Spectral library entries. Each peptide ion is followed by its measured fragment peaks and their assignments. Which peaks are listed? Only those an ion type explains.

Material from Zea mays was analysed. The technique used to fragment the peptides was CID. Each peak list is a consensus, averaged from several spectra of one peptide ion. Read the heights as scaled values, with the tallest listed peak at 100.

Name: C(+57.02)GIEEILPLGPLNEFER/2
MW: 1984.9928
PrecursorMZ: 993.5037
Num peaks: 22
331.139 10 b(3)
460.177 12 b(4)
561.224 7 a(5)
571.207 8 b(5)-18
589.219 39 b(5)
674.308 17 a(6)
684.292 9 b(6)-18
694.303 6 y(5)
702.302 81 b(6)
787.389 25 a(7)
797.377 8 b(7)-18
798.370 7 b(7)-18 M+1
815.385 100 b(7)
904.441 16 y(7)
912.434 6 b(8)
961.463 28 y(8)
984.984 6 prec-17(2+)
1025.518 12 b(9)
1074.547 6 y(9)
1082.543 5 b(10)
1171.594 82 y(10)
1284.680 19 y(11)
Reliability: confident

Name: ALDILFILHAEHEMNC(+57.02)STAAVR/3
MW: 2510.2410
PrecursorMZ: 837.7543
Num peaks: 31
300.150 48 b(3)
385.237 35 a(4)
413.232 65 b(4)
498.320 14 a(5)
526.315 43 b(5)
604.333 18 y(6)
638.271 17 y(11)(2+)
673.381 46 b(6)
687.374 13 b(12)(2+)
738.028 15 y(19)(3+)
738.311 25 y(13)(2+)
751.893 23 b(13)(2+)
764.360 21 y(7)
776.368 25 y(20)(3+)
786.466 24 b(7)
806.839 56 y(14)(2+)
814.063 14 y(21)(3+)
817.411 16 b(14)(2+)
817.914 17 b(14)(2+) M+1
831.742 13 prec-18(3+)
832.070 29 prec-17(3+)
863.380 53 y(15)(2+)
878.406 30 y(8)
919.922 47 y(16)(2+)
993.456 100 y(17)(2+)
1009.442 21 y(9)
1049.998 74 y(18)(2+)
1106.538 16 y(19)(2+)
1138.484 12 y(10)
1164.053 31 y(20)(2+)
1164.553 52 y(20)(2+) M+1
Reliability: confident

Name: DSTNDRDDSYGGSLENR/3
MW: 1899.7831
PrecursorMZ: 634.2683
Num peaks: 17
418.197 12 y(3)
460.165 4 b(8)(2+)
531.280 15 y(4)
585.211 4 b(10)(2+)
618.310 15 y(5)
642.229 6 b(12)(2+)
675.330 32 y(6)
732.354 100 y(7)
786.287 6 b(7)-18
799.326 14 y(14)(2+)
841.336 6 y(15)-17(2+)
849.858 22 y(15)(2+)
895.414 5 y(8)
901.303 6 b(8)-18
919.330 11 b(8)
982.448 6 y(9)
1006.367 18 b(9)
Reliability: confident

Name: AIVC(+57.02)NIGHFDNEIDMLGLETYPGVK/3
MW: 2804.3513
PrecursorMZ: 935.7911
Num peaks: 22
400.249 36 y(4)
558.263 6 b(5)
563.311 17 y(5)
621.280 6 b(11)(2+)
664.358 28 y(6)
671.345 8 b(6)
677.289 5 b(12)-17(2+)
685.802 31 b(12)(2+)
742.343 9 b(13)(2+)
775.389 4 y(7)-18
791.349 10 b(14)-17(2+)
793.398 47 y(7)
799.857 67 b(14)(2+)
865.377 17 b(15)(2+)
906.482 25 y(8)
950.426 11 b(17)(2+)
963.501 100 y(9)
1076.586 21 y(10)
1127.516 4 b(10)
1207.625 6 y(11)
1322.650 11 y(12)
1370.601 6 b(12)
Reliability: confident